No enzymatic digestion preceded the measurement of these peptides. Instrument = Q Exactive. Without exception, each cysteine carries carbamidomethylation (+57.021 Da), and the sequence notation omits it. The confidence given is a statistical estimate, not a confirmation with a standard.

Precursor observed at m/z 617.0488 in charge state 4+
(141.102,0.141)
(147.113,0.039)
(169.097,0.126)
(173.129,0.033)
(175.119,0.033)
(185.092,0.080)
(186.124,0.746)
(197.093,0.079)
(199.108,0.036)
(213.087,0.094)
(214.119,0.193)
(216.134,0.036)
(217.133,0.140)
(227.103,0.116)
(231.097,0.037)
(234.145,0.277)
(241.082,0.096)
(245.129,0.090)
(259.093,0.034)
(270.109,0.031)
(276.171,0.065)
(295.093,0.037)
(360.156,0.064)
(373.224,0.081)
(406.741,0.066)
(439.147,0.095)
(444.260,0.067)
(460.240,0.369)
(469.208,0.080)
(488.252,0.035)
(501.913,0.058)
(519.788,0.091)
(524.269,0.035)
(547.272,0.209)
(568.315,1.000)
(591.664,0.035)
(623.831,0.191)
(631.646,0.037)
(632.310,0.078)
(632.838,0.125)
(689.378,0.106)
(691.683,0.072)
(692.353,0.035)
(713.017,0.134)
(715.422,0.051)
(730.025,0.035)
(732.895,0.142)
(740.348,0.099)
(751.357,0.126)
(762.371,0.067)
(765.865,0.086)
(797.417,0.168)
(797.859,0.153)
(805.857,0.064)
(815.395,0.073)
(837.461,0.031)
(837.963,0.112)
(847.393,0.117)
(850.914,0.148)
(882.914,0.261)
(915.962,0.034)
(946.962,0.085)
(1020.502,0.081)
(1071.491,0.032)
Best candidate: NVDPFKAVDTNRASM[+15.9949]GQASPESK
Probability correct: 0.99
Other candidates: -
Mods: oxidation on M15
Mass error: +0.3 ppm
Intensity explained: 56%
Cleavages seen: 12 of 22
From protein: Plexin domain-containing protein 2 (Plxdc2, Q9DC11)
Position in protein: 68-90
Organism: Mus musculus
Residues the ladder does not order: N1-V2, T10-A18, P20-E21
What each peak is:
- y1, 147.113
- int SP, 185.092
- a2, 186.124
- b2-NH3, 197.093
- int PE-CO, 199.108
- int DP, 213.087
- b2, 214.119
- y2-H2O, 216.134
- int PF-CO, 217.133
- int PE, 227.103
- y2, 234.145
- int PF, 245.129
- int FK, 276.171
- int DPF, 360.156
- int PFK, 373.224
- int PFKA, 444.260
- y4, 460.240
- int DPFK, 488.252
- y5, 547.272
- y18³⁺, 631.646
- y20³⁺, 713.017
- y14²⁺, 740.348
- y21³⁺, 751.357
- y15-CH4SO²⁺, 765.865
- y15²⁺, 797.859
- y16-CH4SO²⁺, 815.395
- y16²⁺, 847.393
- y17-CH4SO²⁺, 850.914
- y17²⁺, 882.914
- y18²⁺, 946.962
- y19²⁺, 1020.502